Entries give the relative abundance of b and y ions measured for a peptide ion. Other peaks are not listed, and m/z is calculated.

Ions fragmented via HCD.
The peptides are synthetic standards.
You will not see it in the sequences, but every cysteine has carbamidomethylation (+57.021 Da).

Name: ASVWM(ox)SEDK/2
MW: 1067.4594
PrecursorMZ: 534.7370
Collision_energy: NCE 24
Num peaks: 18
147.113 3 y1
159.076 17 b2
258.145 6 b3
262.140 7 y2
391.182 1 y3
406.168 18 y6++
444.224 4 b4
455.702 47 y7++
478.214 15 y4
499.218 10 y8++
591.260 3 b5
625.250 32 y5
678.292 1 b6
807.334 1 b7
811.329 100 y6
910.398 27 y7
922.361 1 b8
997.430 8 y8

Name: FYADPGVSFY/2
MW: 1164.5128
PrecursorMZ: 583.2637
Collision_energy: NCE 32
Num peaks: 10
182.081 100 y1
311.139 35 b2
329.150 36 y2
382.176 10 b3
416.182 5 y3
497.203 25 b4
651.277 28 b6
669.324 24 y6
750.346 23 b7
837.378 23 b8

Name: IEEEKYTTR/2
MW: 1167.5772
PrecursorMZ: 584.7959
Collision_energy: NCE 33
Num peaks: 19
175.119 16 y1
243.134 83 b2
276.167 8 y2
334.690 10 y5++
372.177 22 b3
377.214 32 y3
399.211 9 y6++
463.733 38 y7++
501.219 9 b4
528.254 100 y8++
540.278 78 y4
629.314 2 b5
668.373 55 y5
792.377 4 b6
797.415 52 y6
893.425 1 b7
926.458 99 y7
994.473 2 b8
1055.500 36 y8

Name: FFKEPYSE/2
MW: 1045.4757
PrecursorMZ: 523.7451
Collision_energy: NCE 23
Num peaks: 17
148.060 44 y1
235.092 87 y2
295.144 28 b2
325.171 2 b5++
398.156 4 y3
406.703 3 b6++
423.239 5 b3
450.211 17 y7++
450.219 17 b7++
495.209 24 y4
552.282 17 b4
624.251 7 y5
649.334 6 b5
752.346 100 y6
812.398 38 b6
899.415 50 y7
899.430 50 b7